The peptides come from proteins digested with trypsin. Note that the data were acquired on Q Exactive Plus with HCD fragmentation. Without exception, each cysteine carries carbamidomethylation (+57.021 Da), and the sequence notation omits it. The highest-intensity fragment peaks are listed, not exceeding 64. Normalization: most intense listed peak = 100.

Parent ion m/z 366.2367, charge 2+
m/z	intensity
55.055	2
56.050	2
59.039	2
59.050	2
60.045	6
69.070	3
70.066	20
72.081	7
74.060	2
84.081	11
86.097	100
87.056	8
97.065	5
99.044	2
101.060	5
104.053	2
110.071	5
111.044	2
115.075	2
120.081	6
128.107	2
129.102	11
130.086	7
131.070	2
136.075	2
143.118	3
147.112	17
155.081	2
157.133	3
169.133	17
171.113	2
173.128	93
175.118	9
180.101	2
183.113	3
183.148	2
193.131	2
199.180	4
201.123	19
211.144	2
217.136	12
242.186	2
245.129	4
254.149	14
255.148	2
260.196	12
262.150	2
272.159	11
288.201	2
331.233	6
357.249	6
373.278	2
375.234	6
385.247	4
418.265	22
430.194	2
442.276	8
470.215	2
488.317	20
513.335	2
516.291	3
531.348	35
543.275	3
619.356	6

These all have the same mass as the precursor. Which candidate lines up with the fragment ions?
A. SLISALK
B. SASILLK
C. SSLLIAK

A fits best. Matched b and y ions per candidate: 6 for A, 3 for B and 2 for C.

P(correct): 0.99
Fragment assignments: 60.045 -> a1, 84.081 -> immonium K-NH3, 86.097 -> immonium L/I, 129.102 -> y1-H2O, 130.086 -> y1-NH3, 147.112 -> y1, 173.128 -> a2, 183.113 -> b2-H2O, 201.123 -> b2, 242.186 -> y2-H2O, 254.149 -> internal-ISA-H2O, 260.196 -> y2, 272.159 -> internal-ISA, 331.233 -> y3, 418.265 -> y4, 513.335 -> y5-H2O, 531.348 -> y5